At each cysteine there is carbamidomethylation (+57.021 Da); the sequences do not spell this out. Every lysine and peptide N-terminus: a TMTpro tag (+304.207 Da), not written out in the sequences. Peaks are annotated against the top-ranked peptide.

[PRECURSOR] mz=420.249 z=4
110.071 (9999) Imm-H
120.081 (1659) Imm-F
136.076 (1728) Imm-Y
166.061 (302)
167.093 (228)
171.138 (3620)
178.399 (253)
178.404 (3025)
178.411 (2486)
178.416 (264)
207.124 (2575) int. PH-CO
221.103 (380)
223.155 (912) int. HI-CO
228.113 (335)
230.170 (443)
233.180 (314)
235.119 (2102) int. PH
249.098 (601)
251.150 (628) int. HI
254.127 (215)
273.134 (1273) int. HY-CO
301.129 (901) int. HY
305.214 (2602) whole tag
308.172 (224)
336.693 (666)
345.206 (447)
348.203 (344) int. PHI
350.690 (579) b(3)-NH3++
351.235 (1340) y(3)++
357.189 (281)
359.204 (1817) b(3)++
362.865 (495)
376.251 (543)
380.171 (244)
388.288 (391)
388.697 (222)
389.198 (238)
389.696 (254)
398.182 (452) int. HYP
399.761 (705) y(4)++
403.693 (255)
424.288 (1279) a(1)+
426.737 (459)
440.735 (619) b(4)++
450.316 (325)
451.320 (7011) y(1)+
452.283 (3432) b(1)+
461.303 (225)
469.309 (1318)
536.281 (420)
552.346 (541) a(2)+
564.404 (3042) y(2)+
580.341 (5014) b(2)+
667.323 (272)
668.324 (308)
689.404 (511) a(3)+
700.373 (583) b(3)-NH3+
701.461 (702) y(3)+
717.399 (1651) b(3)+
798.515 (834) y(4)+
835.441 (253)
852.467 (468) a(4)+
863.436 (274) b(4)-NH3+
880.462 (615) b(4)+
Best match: FQHYPHIK - 0.99
Monoisotopic mass: 1676.9648 Da | Intensity explained: 73% | Cleavages seen: 7 of 7 | Neutral mass: 1676.967 Da | Order taken from the database: none

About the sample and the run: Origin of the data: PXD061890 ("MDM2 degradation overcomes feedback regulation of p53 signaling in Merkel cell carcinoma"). The sample was obtained from Homo sapiens. Proteins were digested with trypsin. Instrument: Orbitrap Fusion Lumos; fragmentation: HCD.